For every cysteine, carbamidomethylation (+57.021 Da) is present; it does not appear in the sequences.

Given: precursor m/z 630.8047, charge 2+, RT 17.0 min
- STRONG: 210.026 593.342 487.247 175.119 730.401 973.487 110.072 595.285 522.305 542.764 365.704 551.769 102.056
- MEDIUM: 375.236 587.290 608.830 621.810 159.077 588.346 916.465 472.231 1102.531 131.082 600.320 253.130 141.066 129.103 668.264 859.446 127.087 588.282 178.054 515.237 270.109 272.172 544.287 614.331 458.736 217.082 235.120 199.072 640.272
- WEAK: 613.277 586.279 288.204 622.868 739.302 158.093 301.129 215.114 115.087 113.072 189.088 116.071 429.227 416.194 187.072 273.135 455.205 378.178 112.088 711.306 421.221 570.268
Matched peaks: y1 +R (175.119), y2 +L (288.204), y3 +S (375.236), y4 +F (522.305), y5 +A (593.342), y6 +H (730.401), y6^2 (365.704), y7 +E (859.446), y8 +G (916.465), y8^2 (458.736), y9 +G (973.487), y9^2 (487.247), y10 +E (1102.531), y10^2 (551.769), y11^2 +S (595.285), b2 +AS (159.077), b7 (668.264), b8 +A (739.302), y1-NH3 (158.093), y7-H2O^2 (421.221), y10-H2O^2 (542.764), y11-H2O^2 (586.279), b2-H2O (141.066), b3-H2O (270.109), a2 (131.082), a7 (640.272), a8 (711.306), int. EG (187.072), int. SE-CO (189.088), int. SE-H2O (199.072), int. SE (217.082), imm(E) (102.056), imm(H) (110.072), imm(R-NH3) (112.088)
Hits:
#1 ASEGGEHAFSLR: 0.99
Calculated mass: 1259.5895 Da
Mass error: +4.3 ppm
Bonds covered: 11 of 11
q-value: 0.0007
Protein match: Uncharacterized protein (NITINOP_1582, A0A0S4KTC6)
Location: 212-223
Order not shown by the fragments: none

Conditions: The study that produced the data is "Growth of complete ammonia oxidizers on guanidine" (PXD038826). The analysed material came from Candidatus Nitrospira inopinata. Protease used: trypsin. These are HCD spectra acquired on Q Exactive HF.